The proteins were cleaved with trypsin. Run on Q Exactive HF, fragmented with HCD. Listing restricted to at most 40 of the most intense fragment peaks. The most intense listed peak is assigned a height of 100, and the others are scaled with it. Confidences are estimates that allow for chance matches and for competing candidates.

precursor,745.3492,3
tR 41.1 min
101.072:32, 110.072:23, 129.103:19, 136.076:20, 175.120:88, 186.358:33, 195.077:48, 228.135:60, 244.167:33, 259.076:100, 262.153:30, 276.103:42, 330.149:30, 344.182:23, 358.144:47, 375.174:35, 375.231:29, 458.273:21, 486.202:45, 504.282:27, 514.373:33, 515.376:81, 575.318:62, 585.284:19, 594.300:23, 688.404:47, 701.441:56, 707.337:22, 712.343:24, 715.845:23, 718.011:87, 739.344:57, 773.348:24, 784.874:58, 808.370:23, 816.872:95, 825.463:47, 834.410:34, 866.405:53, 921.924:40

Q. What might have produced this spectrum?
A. QM[Oxidation]VQVSDQDM[Oxidation]NTHLAEISR, probability 0.99

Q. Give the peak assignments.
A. [(101.072, "a1"), (110.072, "imm. H"), (175.120, "y1"), (228.135, "int. VQ"), (259.076, "b2-NH3"), (262.153, "y2"), (276.103, "b2"), (358.144, "b3-NH3"), (375.174, "b3"), (486.202, "b4-NH3"), (504.282, "y4"), (575.318, "y5"), (594.300, "y10++"), (688.404, "y6"), (707.337, "y12-NH3++"), (715.845, "y12++"), (739.344, "p-H2O+++"), (773.348, "y13++"), (784.874, "y14-CH4SO++"), (816.872, "y14++"), (825.463, "y7"), (834.410, "y15-CH4SO++"), (866.405, "y15++"), (921.924, "y16-NH3++")]

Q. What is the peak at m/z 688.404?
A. It is y6 at m/z 688.404: the last 6 residues (LAEISR), charge 1+.

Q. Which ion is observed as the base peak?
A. m/z 259.076 is labelled b2-NH3, which refers to the first 2 residues (QM), charge 1+ after loss of ammonia.